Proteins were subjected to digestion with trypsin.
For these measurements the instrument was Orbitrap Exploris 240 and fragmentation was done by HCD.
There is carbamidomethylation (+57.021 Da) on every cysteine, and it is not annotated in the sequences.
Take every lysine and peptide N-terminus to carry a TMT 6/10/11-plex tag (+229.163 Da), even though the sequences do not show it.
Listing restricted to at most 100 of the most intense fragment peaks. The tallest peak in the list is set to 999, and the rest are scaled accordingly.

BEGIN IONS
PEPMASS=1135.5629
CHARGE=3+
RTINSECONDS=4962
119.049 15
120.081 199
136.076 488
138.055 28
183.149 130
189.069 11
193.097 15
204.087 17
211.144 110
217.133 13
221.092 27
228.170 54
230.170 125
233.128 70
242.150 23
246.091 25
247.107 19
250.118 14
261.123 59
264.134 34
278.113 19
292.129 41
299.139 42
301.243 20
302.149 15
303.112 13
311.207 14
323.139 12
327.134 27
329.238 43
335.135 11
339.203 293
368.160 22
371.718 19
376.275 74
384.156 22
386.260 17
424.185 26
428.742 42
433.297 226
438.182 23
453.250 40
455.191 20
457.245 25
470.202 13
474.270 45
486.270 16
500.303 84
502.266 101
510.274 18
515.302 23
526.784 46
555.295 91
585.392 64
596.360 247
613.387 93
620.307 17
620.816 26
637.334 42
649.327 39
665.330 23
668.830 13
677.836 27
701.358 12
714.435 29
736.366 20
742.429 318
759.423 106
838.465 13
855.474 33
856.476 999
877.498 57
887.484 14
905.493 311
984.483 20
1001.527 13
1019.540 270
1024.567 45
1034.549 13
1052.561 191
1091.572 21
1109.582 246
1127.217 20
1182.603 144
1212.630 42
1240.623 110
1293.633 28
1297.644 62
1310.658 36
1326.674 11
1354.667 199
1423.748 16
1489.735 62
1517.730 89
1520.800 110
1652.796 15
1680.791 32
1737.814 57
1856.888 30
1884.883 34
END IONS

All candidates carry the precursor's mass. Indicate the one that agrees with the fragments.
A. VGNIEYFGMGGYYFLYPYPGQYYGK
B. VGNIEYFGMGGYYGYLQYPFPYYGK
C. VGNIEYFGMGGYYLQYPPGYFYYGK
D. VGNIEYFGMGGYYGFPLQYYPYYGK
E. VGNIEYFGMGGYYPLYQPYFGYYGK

Option D.

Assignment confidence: very high
Fragment annotation: 120.081 imm. F, 136.076 imm. Y, 183.149 internal-PL-CO, 189.069 internal-GM, 193.097 internal-GY-CO, 211.144 internal-PL, 221.092 internal-GY, 230.170 whole tag, 233.128 internal-YP-CO, 242.150 internal-LQ, 246.091 internal-GMG, 261.123 internal-YP, 264.134 internal-QY-CO, 278.113 internal-GGY, 292.129 internal-QY, 299.139 internal-YY-CO, 301.243 a1, 302.149 internal-GFP, 303.112 internal-GMGG, 327.134 internal-YY, 329.238 b1, 339.203 internal-PLQ, 368.160 internal-YFG, 376.275 y1, 384.156 internal-GYY, 386.260 b2, 424.185 internal-YYP, 428.742 y5++, 433.297 y2, 455.191 internal-QYY, 486.270 internal-FPLQ, 500.303 b3, 502.266 internal-PLQY, 510.274 y6++, 585.392 a4, 596.360 y3, 613.387 b4, 665.330 internal-PLQYY, 714.435 a5, 742.429 b5, 759.423 y4, 856.476 y5, 877.498 a6, 887.484 b6-H2O, 905.493 b6, 1019.540 y6, 1024.567 a7, 1034.549 b7-H2O, 1052.561 b7, 1091.572 b8-H2O, 1109.582 b8, 1182.603 y7, 1212.630 a9, 1240.623 b9, 1293.633 y8-NH3, 1297.644 b10, 1310.658 y8, 1326.674 a11, 1354.667 b11, 1423.748 y9, 1489.735 a12, 1517.730 b12, 1520.800 y10, 1652.796 a13, 1680.791 b13, 1737.814 b14, 1856.888 a15, 1884.883 b15